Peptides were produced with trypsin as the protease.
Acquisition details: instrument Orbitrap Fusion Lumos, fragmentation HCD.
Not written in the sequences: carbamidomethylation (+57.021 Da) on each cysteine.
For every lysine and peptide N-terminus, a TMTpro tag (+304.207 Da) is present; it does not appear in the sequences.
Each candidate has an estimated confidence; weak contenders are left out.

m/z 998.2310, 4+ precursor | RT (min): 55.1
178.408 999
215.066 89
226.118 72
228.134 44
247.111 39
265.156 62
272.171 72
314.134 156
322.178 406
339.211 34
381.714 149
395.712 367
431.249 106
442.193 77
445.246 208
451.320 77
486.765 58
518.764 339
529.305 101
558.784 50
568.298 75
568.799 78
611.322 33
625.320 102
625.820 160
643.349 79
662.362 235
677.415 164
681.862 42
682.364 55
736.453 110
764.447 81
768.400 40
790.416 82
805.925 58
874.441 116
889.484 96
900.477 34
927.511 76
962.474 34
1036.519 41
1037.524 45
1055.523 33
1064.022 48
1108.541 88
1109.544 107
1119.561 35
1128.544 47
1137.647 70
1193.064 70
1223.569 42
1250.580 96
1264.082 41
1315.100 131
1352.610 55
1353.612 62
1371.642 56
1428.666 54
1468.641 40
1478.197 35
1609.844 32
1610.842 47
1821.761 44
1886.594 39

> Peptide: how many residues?
A total of 29 residues.

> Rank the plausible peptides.
SHNFVM[+15.9949]VNLEDEEEPKDEDFSPDGGYIPR
Est. probability: 0.99

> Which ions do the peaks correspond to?
265.156: b2^2
272.171: y2
322.178: b3^2
395.712: b4^2
445.246: b5^2
518.764: b6^2
529.305: b2
568.298: b7^2
568.799: b7^2 13C
625.320: b8^2
643.349: b3
662.362: y6
681.862: b9^2
682.364: b9^2 13C
790.416: b4
874.441: y8
889.484: b5
1036.519: b6
1037.524: b6 13C
1108.541: y10
1109.544: y10 13C
1223.569: y11
1352.610: y12
1353.612: y12 13C